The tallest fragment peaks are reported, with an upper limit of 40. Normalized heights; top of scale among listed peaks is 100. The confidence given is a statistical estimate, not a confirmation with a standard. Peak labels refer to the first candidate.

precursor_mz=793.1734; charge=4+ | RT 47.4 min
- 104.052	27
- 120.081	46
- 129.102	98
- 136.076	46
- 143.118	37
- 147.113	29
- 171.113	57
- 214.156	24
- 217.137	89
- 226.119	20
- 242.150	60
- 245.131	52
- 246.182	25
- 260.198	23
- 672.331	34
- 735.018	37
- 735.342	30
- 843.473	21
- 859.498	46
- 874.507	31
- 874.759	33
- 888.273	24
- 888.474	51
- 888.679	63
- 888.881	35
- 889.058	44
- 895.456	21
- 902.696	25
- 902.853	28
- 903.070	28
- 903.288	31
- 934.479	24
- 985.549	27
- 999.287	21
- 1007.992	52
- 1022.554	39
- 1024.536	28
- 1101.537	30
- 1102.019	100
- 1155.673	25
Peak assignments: 104.052 -> Imm-M, 120.081 -> Imm-F, 129.102 -> y1-H2O, 136.076 -> Imm-Y, 143.118 -> a2, 147.113 -> y1, 171.113 -> b2, 214.156 -> a3, 242.150 -> b3, 260.198 -> y2, 672.331 -> y17 3+, 843.473 -> b8, 859.498 -> y8, 1007.992 -> y17 2+, 1022.554 -> y9, 1155.673 -> b11
Top candidate: VAALM[+15.9949]EVLKLAPQEYVDNFYGDVKAEIK
Chance of being right: 0.90
Modified residues: oxidation on M5; Elemental formula: C145H229N33O44S; Matched intensity: 43%; Backbone bonds with an ion: 8 of 27; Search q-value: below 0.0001; Organism: Akkermansia muciniphila; Precursor neutral mass: 3168.664 Da; Order taken from the database: V1-A2, L4-L8, K9-A11, P12-F19, G21-E26

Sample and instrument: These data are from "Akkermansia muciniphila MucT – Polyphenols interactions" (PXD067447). The sample was taken from Akkermansia muciniphila ATCC BAA-835. Conditions of this sample: strain: MucT (ATCC BAA-835); material: cells; medium: basal medium; treatment: vehicle control; time: 12 h. Enzyme used for proteolysis: trypsin. Acquisition: HCD on Orbitrap Exploris 480.